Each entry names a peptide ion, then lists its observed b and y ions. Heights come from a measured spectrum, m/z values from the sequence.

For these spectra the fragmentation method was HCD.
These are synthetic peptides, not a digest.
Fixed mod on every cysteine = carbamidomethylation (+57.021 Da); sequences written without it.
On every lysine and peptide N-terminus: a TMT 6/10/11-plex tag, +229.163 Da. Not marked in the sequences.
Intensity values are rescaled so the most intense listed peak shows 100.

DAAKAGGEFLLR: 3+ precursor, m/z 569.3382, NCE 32
- Masse 709.906 Int. 100 (b10 2+)
- Masse 653.364 Int. 93 (b9 2+)
- Masse 579.830 Int. 84 (b8 2+)
- Masse 175.119 Int. 55 (y1)
- Masse 681.409 Int. 54 (y11 2+)
- Masse 766.448 Int. 53 (b11 2+)
- Masse 548.355 Int. 17 (y4)
- Masse 345.197 Int. 16 (b1)
- Masse 645.890 Int. 13 (y10 2+)
- Masse 791.441 Int. 12 (y7)
- Masse 422.768 Int. 11 (b4 2+)
- Masse 862.478 Int. 11 (y8)
- Masse 610.372 Int. 9 (y9 2+)
- Masse 458.287 Int. 8 (b5 2+)
- Masse 515.308 Int. 8 (b7 2+)
- Masse 416.234 Int. 6 (b2)
- Masse 486.798 Int. 6 (b6 2+)
- Masse 487.271 Int. 4 (b3)
- Masse 734.420 Int. 4 (y6)
- Masse 288.203 Int. 2 (y2)

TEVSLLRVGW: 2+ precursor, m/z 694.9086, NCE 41
- Masse 646.361 Int. 100 (b4)
- Masse 759.445 Int. 94 (b5)
- Masse 460.260 Int. 53 (b2)
- Masse 872.529 Int. 46 (b6)
- Masse 929.557 Int. 41 (y8)
- Masse 559.329 Int. 38 (b3)
- Masse 514.819 Int. 30 (b7 2+)
- Masse 830.488 Int. 28 (y7)
- Masse 1058.599 Int. 25 (y9)
- Masse 262.119 Int. 23 (y2)
- Masse 331.218 Int. 22 (b1)
- Masse 205.097 Int. 20 (y1)
- Masse 743.456 Int. 20 (y6)
- Masse 517.288 Int. 11 (y4)
- Masse 592.864 Int. 8 (b9 2+)
- Masse 630.372 Int. 7 (y5)
- Masse 361.187 Int. 4 (y3)

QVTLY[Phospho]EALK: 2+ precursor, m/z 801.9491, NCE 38
- Masse 358.229 Int. 100 (b1)
- Masse 376.276 Int. 77 (y1)
- Masse 457.297 Int. 57 (b2)
- Masse 558.345 Int. 36 (b3)
- Masse 560.397 Int. 29 (y3)
- Masse 671.429 Int. 28 (b4)
- Masse 489.360 Int. 26 (y2)
- Masse 1146.601 Int. 20 (y7)
- Masse 689.440 Int. 17 (y4)
- Masse 1114.538 Int. 14 (b7)
- Masse 1043.501 Int. 13 (b6)
- Masse 932.469 Int. 12 (y5)
- Masse 914.459 Int. 11 (b5)
- Masse 1245.669 Int. 11 (y8)
- Masse 1045.553 Int. 10 (y6)
- Masse 1227.622 Int. 10 (b8)

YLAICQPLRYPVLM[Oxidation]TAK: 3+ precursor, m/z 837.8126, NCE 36
- Masse 376.276 Int. 100 (y1)
- Masse 393.234 Int. 74 (b1)
- Masse 447.313 Int. 69 (y2)
- Masse 577.355 Int. 57 (b3)
- Masse 978.528 Int. 52 (b6)
- Masse 672.887 Int. 46 (b9 2+)
- Masse 506.318 Int. 45 (b2)
- Masse 690.439 Int. 43 (b4)
- Masse 548.361 Int. 28 (y3)
- Masse 850.469 Int. 23 (b5)
- Masse 852.479 Int. 23 (b12 2+)
- Masse 754.418 Int. 20 (b10 2+)
- Masse 1004.601 Int. 20 (y7)
- Masse 909.021 Int. 14 (b13 2+)
- Masse 808.480 Int. 12 (y5)
- Masse 1003.560 Int. 12 (y15 2+)
- Masse 1060.102 Int. 11 (y16 2+)
- Masse 695.396 Int. 9 (y4)
- Masse 968.042 Int. 9 (y14 2+)
- Masse 1188.665 Int. 9 (b8)
- Masse 911.499 Int. 8 (y13 2+)
- Masse 767.455 Int. 6 (y11 2+)
- Masse 831.484 Int. 6 (y12 2+)
- Masse 1167.665 Int. 6 (y8)
- Masse 502.804 Int. 5 (y7 2+)
- Masse 802.945 Int. 5 (b11 2+)

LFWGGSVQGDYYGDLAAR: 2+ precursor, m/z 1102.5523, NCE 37
- Masse 430.277 Int. 100 (y4)
- Masse 343.254 Int. 92 (b1)
- Masse 490.323 Int. 64 (b2)
- Masse 928.452 Int. 52 (y8)
- Masse 175.119 Int. 30 (y1)
- Masse 877.477 Int. 19 (b6)
- Masse 676.402 Int. 17 (b3)
- Masse 733.423 Int. 11 (b4)
- Masse 976.545 Int. 11 (b7)
- Masse 790.445 Int. 10 (b5)
- Masse 1100.501 Int. 9 (y10)
- Masse 317.193 Int. 8 (y3)
- Masse 1276.652 Int. 8 (b10)
- Masse 1528.703 Int. 8 (y15)
- Masse 602.326 Int. 7 (y6)
- Masse 1104.604 Int. 7 (b8)
- Masse 246.156 Int. 6 (y2)
- Masse 765.389 Int. 6 (y7)
- Masse 545.304 Int. 5 (y5)
- Masse 1228.559 Int. 3 (y11)
- Masse 1327.628 Int. 3 (y12)
- Masse 1714.782 Int. 3 (y16)
- Masse 1043.479 Int. 2 (y9)
- Masse 1414.660 Int. 2 (y13)
- Masse 1471.681 Int. 2 (y14)

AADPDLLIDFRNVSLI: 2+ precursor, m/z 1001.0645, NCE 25
- Masse 487.271 Int. 100 (b3)
- Masse 848.499 Int. 50 (y7)
- Masse 1153.630 Int. 28 (b9)
- Masse 1514.858 Int. 21 (y13)
- Masse 699.351 Int. 17 (b5)
- Masse 935.517 Int. 10 (b15 2+)
- Masse 1302.778 Int. 8 (y11)
- Masse 301.207 Int. 4 (b1)
- Masse 835.459 Int. 4 (b13 2+)
- Masse 1038.603 Int. 4 (b8)
- Masse 372.244 Int. 3 (b2)
- Masse 728.904 Int. 3 (b11 2+)
- Masse 812.435 Int. 3 (b6)
- Masse 878.975 Int. 3 (b14 2+)
- Masse 925.519 Int. 3 (b7)
- Masse 963.526 Int. 3 (y8)
- Masse 1076.610 Int. 2 (y9)
- Masse 701.430 Int. 1 (y6)

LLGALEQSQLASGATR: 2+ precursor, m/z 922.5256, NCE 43
- Masse 343.254 Int. 100 (b1)
- Masse 584.397 Int. 52 (b4)
- Masse 513.360 Int. 45 (b3)
- Masse 175.119 Int. 35 (y1)
- Masse 697.481 Int. 34 (b5)
- Masse 456.338 Int. 33 (b2)
- Masse 826.524 Int. 26 (b6)
- Masse 1388.713 Int. 17 (y14)
- Masse 1018.528 Int. 15 (y10)
- Masse 1501.797 Int. 15 (y15)
- Masse 404.225 Int. 11 (y4)
- Masse 562.294 Int. 11 (y6)
- Masse 954.582 Int. 11 (b7)
- Masse 675.378 Int. 10 (y7)
- Masse 491.257 Int. 9 (y5)
- Masse 890.469 Int. 9 (y9)
- Masse 1147.570 Int. 9 (y11)
- Masse 1260.654 Int. 8 (y12)
- Masse 803.437 Int. 7 (y8)
- Masse 1041.614 Int. 6 (b8)
- Masse 1169.673 Int. 6 (b9)
- Masse 276.167 Int. 5 (y2)
- Masse 347.204 Int. 4 (y3)
- Masse 1331.691 Int. 4 (y13)
- Masse 1282.757 Int. 2 (b10)

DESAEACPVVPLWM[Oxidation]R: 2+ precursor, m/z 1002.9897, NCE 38
- Masse 345.197 Int. 100 (b1)
- Masse 761.352 Int. 81 (b5)
- Masse 992.419 Int. 70 (b7)
- Masse 175.119 Int. 69 (y1)
- Masse 474.240 Int. 69 (b2)
- Masse 832.389 Int. 60 (b6)
- Masse 561.272 Int. 53 (b3)
- Masse 632.309 Int. 46 (b4)
- Masse 1188.540 Int. 25 (b9)
- Masse 1287.609 Int. 23 (b10)
- Masse 718.370 Int. 9 (y5)
- Masse 1089.472 Int. 5 (b8)
- Masse 322.154 Int. 3 (y2)
- Masse 508.234 Int. 2 (y3)
- Masse 621.318 Int. 2 (y4)
- Masse 1013.560 Int. 2 (y8)
- Masse 1244.628 Int. 2 (y10)
- Masse 1497.746 Int. 2 (b12)
- Masse 817.439 Int. 1 (y6)

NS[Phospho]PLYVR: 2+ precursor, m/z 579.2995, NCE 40
- Masse 175.119 Int. 100 (y1)
- Masse 647.388 Int. 59 (y5)
- Masse 344.213 Int. 25 (b1)
- Masse 437.251 Int. 13 (y3)
- Masse 274.187 Int. 12 (y2)
- Masse 511.211 Int. 9 (b2)
- Masse 721.348 Int. 9 (b4)
- Masse 983.480 Int. 8 (b6)
- Masse 550.335 Int. 2 (y4)

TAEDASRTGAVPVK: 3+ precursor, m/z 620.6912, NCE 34
- Masse 607.875 Int. 100 (y10 2+)
- Masse 572.397 Int. 52 (y3)
- Masse 646.325 Int. 42 (b4)
- Masse 644.838 Int. 18 (b11 2+)
- Masse 376.276 Int. 17 (y1)
- Masse 480.751 Int. 15 (b7 2+)
- Masse 286.702 Int. 13 (y3 2+)
- Masse 665.388 Int. 10 (y11 2+)
- Masse 595.304 Int. 9 (b10 2+)
- Masse 765.428 Int. 9 (y13 2+)
- Masse 531.298 Int. 7 (b3)
- Masse 331.218 Int. 6 (b1)
- Masse 671.465 Int. 5 (y4)
- Masse 742.899 Int. 5 (b13 2+)
- Masse 717.362 Int. 4 (b5)
- Masse 799.524 Int. 4 (y6)
- Masse 402.255 Int. 3 (b2)
- Masse 475.344 Int. 3 (y2)
- Masse 693.365 Int. 3 (b12 2+)
- Masse 729.909 Int. 3 (y12 2+)
- Masse 900.572 Int. 3 (y7)
- Masse 559.786 Int. 2 (b9 2+)
- Masse 804.394 Int. 2 (b6)
- Masse 528.840 Int. 1 (y8 2+)
- Masse 742.502 Int. 1 (y5)
- Masse 1288.669 Int. 1 (b11)